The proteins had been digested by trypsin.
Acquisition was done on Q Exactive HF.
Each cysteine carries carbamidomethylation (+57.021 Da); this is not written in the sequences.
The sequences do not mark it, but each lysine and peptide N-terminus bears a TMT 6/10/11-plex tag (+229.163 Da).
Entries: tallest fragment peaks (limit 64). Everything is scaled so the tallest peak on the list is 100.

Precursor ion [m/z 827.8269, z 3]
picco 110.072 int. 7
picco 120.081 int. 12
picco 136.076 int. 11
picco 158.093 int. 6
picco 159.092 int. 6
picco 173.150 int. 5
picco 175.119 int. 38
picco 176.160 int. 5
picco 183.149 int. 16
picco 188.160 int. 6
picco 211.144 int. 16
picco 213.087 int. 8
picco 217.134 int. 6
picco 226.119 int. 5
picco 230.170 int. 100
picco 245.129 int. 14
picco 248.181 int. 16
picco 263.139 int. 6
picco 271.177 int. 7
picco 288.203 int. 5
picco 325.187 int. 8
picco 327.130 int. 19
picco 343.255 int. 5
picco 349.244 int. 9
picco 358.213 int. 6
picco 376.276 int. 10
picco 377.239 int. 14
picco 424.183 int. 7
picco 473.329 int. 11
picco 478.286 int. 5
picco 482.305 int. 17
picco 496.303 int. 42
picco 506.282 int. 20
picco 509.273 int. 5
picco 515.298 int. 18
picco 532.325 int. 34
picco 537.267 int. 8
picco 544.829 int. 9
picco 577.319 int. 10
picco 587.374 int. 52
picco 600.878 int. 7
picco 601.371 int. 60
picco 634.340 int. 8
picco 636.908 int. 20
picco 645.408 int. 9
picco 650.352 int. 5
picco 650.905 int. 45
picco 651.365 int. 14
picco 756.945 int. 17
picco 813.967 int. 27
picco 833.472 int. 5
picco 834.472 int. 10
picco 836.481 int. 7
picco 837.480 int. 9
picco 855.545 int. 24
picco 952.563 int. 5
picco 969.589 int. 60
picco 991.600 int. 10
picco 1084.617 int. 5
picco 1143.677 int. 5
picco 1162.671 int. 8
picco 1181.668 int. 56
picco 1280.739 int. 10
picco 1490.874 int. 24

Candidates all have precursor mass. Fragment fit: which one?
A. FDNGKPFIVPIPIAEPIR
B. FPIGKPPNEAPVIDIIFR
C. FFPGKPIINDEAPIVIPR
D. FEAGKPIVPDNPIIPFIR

Final answer: D, FEAGKPIVPDNPIIPFIR.

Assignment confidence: almost certain
Ion assignments: y1+ = 175.119, y2+ = 288.203, y4+ = 532.325, y5+ = 645.408, y7+ = 855.545, y8+ = 969.589, y9+ = 1084.617, y10+ = 1181.668, y11+ = 1280.739, y13+ = 1490.874, b1+ = 377.239, b2+ = 506.282, b3+ = 577.319, b4+ = 634.340, b5+ = 991.600, b5++ = 496.303, b6++ = 544.829, b7++ = 601.371, b8++ = 650.905, b10++ = 756.945, b11++ = 813.967, y1-NH3+ = 158.093, y2-NH3+ = 271.177, y4-NH3+ = 515.298, y8-NH3+ = 952.563, a1+ = 349.244, a2+ = 478.286, int(PI-CO) = 183.149, int(PI) = 211.144, int(PD) = 213.087, int(PF-CO) = 217.134, int(PF) = 245.129, int(NPI) = 325.187, int(PDN) = 327.130, int(IPF) = 358.213, int(PDNP) = 424.183, int(PDNPI) = 537.267, int(PDNPII) = 650.352, Imm-F = 120.081, intact tag = 230.170